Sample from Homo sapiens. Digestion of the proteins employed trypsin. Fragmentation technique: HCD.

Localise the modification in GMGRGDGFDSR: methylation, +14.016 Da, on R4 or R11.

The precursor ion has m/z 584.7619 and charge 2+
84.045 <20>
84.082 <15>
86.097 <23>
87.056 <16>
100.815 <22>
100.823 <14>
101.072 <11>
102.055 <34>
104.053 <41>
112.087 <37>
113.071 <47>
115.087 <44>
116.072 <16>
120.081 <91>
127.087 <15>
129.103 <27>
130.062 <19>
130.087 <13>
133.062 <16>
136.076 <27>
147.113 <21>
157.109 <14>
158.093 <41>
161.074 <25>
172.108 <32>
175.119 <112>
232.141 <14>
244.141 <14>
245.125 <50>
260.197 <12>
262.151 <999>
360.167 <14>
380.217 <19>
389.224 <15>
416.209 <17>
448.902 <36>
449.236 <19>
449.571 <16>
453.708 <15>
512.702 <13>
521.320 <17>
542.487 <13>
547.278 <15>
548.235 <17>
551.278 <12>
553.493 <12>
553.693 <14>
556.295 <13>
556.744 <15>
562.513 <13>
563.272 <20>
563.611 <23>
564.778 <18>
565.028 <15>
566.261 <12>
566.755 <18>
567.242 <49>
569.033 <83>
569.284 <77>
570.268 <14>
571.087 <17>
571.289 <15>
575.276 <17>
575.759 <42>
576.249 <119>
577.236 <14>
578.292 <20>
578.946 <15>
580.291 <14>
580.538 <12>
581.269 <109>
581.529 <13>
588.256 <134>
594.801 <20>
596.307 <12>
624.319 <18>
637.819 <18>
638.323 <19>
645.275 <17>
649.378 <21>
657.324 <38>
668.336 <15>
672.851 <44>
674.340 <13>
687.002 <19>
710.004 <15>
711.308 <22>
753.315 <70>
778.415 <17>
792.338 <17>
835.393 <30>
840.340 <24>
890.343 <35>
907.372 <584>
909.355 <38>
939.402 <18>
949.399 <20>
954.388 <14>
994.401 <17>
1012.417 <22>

A modification at R4 accounts for y2 at 262.151, b6 at 588.256 and b9 at 907.372, whereas one at R11 does not. Result: site R4, GMGR[Methyl]GDGFDSR.

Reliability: confident, 99%
Peak identities: 104.05 = imm. M, 112.09 = imm. R-NH3, 120.08 = imm. F, 157.11 = y1-H2O, 158.09 = y1-NH3, 161.07 = a2, 175.12 = y1, 244.14 = y2-H2O, 245.13 = y2-NH3, 262.15 = y2, 416.21 = b4, 453.71 = y8-NH3 2+, 575.76 = parent-H2O 2+, 576.25 = parent-NH3 2+, 581.27 = y5, 588.26 = b6, 645.28 = b7, 753.32 = y7, 792.34 = b8, 890.34 = b9-NH3, 907.37 = b9, 994.40 = b10